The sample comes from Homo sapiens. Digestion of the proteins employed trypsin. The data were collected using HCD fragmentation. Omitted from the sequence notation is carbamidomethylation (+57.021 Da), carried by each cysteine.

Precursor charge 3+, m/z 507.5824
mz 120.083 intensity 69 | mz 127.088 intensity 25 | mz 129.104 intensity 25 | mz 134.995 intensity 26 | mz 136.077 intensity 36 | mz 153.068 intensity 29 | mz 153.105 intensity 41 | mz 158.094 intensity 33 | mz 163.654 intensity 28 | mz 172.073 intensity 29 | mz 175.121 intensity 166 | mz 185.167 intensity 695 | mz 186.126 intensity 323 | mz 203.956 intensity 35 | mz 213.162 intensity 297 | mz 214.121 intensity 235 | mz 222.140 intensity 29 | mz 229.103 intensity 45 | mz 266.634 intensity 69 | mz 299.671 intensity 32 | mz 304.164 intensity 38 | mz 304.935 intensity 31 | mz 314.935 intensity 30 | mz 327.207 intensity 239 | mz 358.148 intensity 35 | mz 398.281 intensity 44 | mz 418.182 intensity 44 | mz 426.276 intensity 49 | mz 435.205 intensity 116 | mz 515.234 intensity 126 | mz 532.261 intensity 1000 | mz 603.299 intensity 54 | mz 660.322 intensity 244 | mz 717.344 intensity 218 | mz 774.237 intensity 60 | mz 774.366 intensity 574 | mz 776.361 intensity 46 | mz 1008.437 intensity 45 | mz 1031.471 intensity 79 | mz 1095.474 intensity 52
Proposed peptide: LVNVSSM(+15.99)GGGAPMER (confidence 0.99)
Backbone bonds with an ion: 12 of 14; Source protein: 17-beta-hydroxysteroid dehydrogenase type 2 (HSD17B2, P37059); Residues the ladder does not order: L1-V2, S6-M7
Fragment assignments: 175.121: y1, 304.164: y2, 435.205: y3, 532.261: y4, 266.634: y4++, 603.299: y5, 660.322: y6, 717.344: y7, 774.366: y8, 1008.437: y10, 1095.474: y11, 213.162: b2, 327.207: b3, 426.276: b4, 158.094: y1-NH3, 418.182: y3-NH3, 515.234: y4-NH3, 1031.471: y11-CH4SO, 185.167: a2, 398.281: a4, 172.073: GGG internal, 186.126: VN-CO internal, 214.121: VN internal, 229.103: PM internal, 358.148: PME internal